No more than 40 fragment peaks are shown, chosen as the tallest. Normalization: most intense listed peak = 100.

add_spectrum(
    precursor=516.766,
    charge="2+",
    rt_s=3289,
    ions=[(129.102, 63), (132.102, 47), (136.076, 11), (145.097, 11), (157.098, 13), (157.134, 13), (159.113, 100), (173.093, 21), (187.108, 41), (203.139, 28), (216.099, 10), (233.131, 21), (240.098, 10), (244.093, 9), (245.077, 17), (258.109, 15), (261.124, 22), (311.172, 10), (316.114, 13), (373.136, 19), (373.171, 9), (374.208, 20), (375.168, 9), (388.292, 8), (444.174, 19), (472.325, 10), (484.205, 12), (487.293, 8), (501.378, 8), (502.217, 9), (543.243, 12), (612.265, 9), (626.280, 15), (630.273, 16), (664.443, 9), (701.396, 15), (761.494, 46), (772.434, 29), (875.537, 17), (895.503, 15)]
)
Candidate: SVADEQVTAI [99%]
Mods: none | Protein match: Junctophilin-1 (JPH1, Q9HDC5) | Location: 500-509 | Measured neutral mass: 1031.517 Da
Peak annotations: y1 (132.102), a2 (159.113), b2 (187.108), y2 (203.139), internal ADE (316.114), internal DEQ (373.136), b4 (373.171), internal ADEQ (444.174), b5-H2O (484.205), b5 (502.217), b6-H2O (612.265), b6 (630.273)
Another precursor seems to contribute: GVNPYILKK [z=2] - b2 (157.098), y3 (388.292), y4 (501.378), y5 (664.443), y6 (761.494), y7 (875.537)

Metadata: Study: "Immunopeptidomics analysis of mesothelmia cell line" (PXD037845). Species sampled: Homo sapiens. Was there a digestion step? No, the peptides were measured without protease treatment. The instrument used was Orbitrap Fusion.